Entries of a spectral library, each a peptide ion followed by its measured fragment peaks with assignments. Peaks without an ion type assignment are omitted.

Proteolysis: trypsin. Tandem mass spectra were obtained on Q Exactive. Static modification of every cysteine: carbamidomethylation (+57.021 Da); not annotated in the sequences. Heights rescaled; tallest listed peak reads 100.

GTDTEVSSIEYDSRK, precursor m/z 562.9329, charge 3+
129.102 <44.1%> = y1-H2O+
130.087 <18.8%> = y1-NH3+
136.076 <15.3%> = immonium Y
141.066 <20.9%> = b2-H2O+
147.113 <26.5%> = y1+
159.077 <14.3%> = b2+
328.114 <20.3%> = internal DTE-H2O
346.125 <14.1%> = internal DTE
390.246 <42.2%> = y3+
505.274 <17.3%> = y4+
668.337 <53.1%> = y5+
797.378 <67.0%> = y6+
910.466 <27.2%> = y7+
997.497 <25.2%> = y8+
1067.505 <8.0%> = y9-NH3+
1084.529 <100.0%> = y9+
1183.596 <18.7%> = y10+
Confidence: near certain

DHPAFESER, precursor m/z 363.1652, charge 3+
84.045 <25.4%> = immonium E-H2O
102.055 <37.3%> = immonium E
110.072 <6.3%> = immonium H
112.087 <2.5%> = immonium R-NH3
120.081 <100.0%> = immonium F
141.102 <2.9%> = internal PA-CO
158.093 <6.1%> = y1-NH3+
169.097 <7.8%> = internal PA
175.119 <33.7%> = y1+
187.095 <1.5%> = y3-H2O++
189.087 <6.0%> = internal ES-CO
196.101 <2.3%> = y3++
199.072 <2.7%> = internal ES-H2O
217.082 <5.1%> = internal ES
225.099 <5.1%> = a2+
235.083 <3.9%> = b2-H2O+
235.119 <1.3%> = internal HP
253.093 <71.3%> = b2+
286.151 <4.7%> = y2-H2O+
287.136 <3.2%> = y2-NH3+
304.161 <9.3%> = y2+
306.156 <1.6%> = internal HPA
316.165 <4.5%> = internal PAF
332.135 <6.0%> = b3-H2O+
350.146 <20.3%> = b3+
373.184 <2.9%> = y3-H2O+
374.166 <4.0%> = y3-NH3+
391.194 <62.5%> = y3+
393.187 <11.5%> = a4+
403.172 <7.5%> = b4-H2O+
421.183 <51.1%> = b4+
502.226 <38.9%> = y4-H2O+
520.236 <24.3%> = y4+
540.258 <12.0%> = a5+
568.253 <11.5%> = b5+
Confidence: near certain

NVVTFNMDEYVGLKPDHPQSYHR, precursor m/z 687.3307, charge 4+
201.124 <4.4%> = internal VT
214.119 <21.5%> = b2+
221.128 <13.1%> = internal TF-CO
245.077 <2.4%> = internal DE
247.076 <2.4%> = internal MD
249.123 <3.8%> = internal TF
262.119 <6.4%> = internal FN
313.188 <6.6%> = b3+
320.162 <2.2%> = internal YVG
350.147 <2.6%> = internal PDH
363.166 <3.6%> = internal TFN
408.141 <3.7%> = internal DEY
490.161 <3.8%> = internal NMDE
562.274 <6.3%> = y4+
787.385 <46.8%> = y6+
906.431 <2.9%> = y7-H2O+
924.446 <60.1%> = y7+
1039.470 <3.2%> = y8+
1093.508 <2.9%> = y18++
1118.516 <2.1%> = y9-H2O+
1136.524 <100.0%> = y9+
1264.623 <23.6%> = y10+
1377.698 <2.3%> = y11+
1434.726 <46.6%> = y12+
1533.787 <21.8%> = y13+
1696.859 <15.7%> = y14+
1807.893 <8.4%> = y15-H2O+
1825.900 <22.8%> = y15+
1923.893 <1.9%> = y16-NH3+
1940.925 <34.4%> = y16+
2054.934 <4.8%> = y17-NH3+
2071.961 <15.7%> = y17+
2168.985 <7.2%> = y18-NH3+
2186.008 <22.8%> = y18+
2333.083 <10.9%> = y19+
Confidence: near certain

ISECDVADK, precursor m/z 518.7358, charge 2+
72.081 <5.0%> = immonium V
84.081 <69.1%> = immonium K-NH3
86.097 <100.0%> = immonium L/I
101.108 <3.8%> = immonium K
102.056 <4.3%> = immonium E
129.102 <26.7%> = y1-H2O+
130.087 <2.1%> = y1-NH3+
133.043 <3.7%> = immonium C(cam)
147.113 <6.9%> = y1+
173.129 <11.1%> = a2+
183.113 <3.4%> = b2-H2O+
201.123 <6.1%> = b2+
262.140 <7.8%> = y2+
333.177 <19.2%> = y3+
375.134 <5.6%> = internal CDV
387.096 <8.6%> = internal ECD-H2O
405.109 <3.2%> = internal ECD
432.245 <11.9%> = y4+
492.139 <8.1%> = internal SECD
547.274 <8.1%> = y5+
707.303 <21.8%> = y6+
818.337 <3.6%> = y7-H2O+
836.346 <15.7%> = y7+
923.378 <46.2%> = y8+
Confidence: near certain

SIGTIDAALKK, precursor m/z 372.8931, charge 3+
84.082 <13.6%> = immonium K-NH3
86.097 <87.0%> = immonium L/I
88.040 <2.1%> = immonium D
101.108 <1.4%> = immonium K
130.086 <5.9%> = y1-NH3+
141.066 <2.1%> = internal GT-H2O
147.113 <9.8%> = y1+
159.077 <9.7%> = internal GT
173.129 <100.0%> = a2+
187.071 <2.6%> = internal DA
187.144 <8.9%> = internal TI-CO
201.124 <9.1%> = b2+
215.139 <1.5%> = internal TI
229.118 <4.0%> = internal ID
242.186 <6.2%> = internal LK
257.197 <38.5%> = y2-H2O+
258.109 <16.8%> = internal DAA
275.208 <12.8%> = y2+
300.156 <3.1%> = internal IDA
371.193 <10.3%> = internal IDAA
387.187 <1.4%> = internal GTID
388.292 <4.8%> = y3+
449.771 <2.5%> = y9-H2O++
459.329 <8.1%> = y4+
530.366 <21.1%> = y5+
627.385 <1.6%> = y6-H2O+
645.393 <48.9%> = y6+
758.477 <25.4%> = y7+
Confidence: near certain